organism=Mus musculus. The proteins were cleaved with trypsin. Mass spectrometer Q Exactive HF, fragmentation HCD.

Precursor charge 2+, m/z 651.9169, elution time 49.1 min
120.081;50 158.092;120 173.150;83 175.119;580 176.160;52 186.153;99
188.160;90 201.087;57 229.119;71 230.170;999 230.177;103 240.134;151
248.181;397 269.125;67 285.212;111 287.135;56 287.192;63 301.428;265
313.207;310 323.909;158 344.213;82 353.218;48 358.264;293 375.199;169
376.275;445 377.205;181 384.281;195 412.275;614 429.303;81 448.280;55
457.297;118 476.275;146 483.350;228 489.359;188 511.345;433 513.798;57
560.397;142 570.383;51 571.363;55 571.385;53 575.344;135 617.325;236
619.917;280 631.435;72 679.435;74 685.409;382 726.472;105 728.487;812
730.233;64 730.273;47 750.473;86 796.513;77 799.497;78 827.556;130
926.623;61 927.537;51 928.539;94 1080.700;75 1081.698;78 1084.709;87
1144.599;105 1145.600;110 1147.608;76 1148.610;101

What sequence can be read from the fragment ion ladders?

The precursor sits at m/z 651.9169 with charge 2+, so the neutral mass is 1301.819 Da.

In the y series, reading runs from the C-terminus and begins at water plus a proton (19.018):
y1 376.275: +357.257 = K(+229.16)
y2 489.359: +113.084 = L/I
y3 560.397: +71.038 = A
y4 631.435: +71.038 = A
y5 728.487: +97.052 = P
y6 827.556: +99.069 = V
y7 926.623: +99.067 = V
Step from the final y ion to the whole peptide (MH+): 376.20 = M(+15.99) with the terminal +229.16

The b ladder begins at 1.007 (a proton) and is read from the N-terminus:
b1 377.205: +376.198 = M(+15.99) with the terminal +229.16
b2 476.275: +99.070 = V
b3 575.344: +99.069 = V

matched_peptide = [TMT6plex]-M[Oxidation]VVPAALK[TMT6plex]; calculated_mass = 1301.815 Da. The mass differences alone cannot distinguish L from I.

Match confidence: 99%
Fragment ions: 376.275 y1; 489.359 y2; 560.397 y3; 631.435 y4; 728.487 y5; 827.556 y6; 926.623 y7; 377.205 b1; 476.275 b2; 575.344 b3; 358.264 y1-H2O; 412.275 b2-CH4SO; 511.345 b3-CH4SO; 679.435 b5-CH4SO; 750.473 b6-CH4SO; 448.280 a2; 619.917 precursor-CH4SO²⁺; 240.134 PAA internal; 353.218 PAAL internal; 230.170 tag ion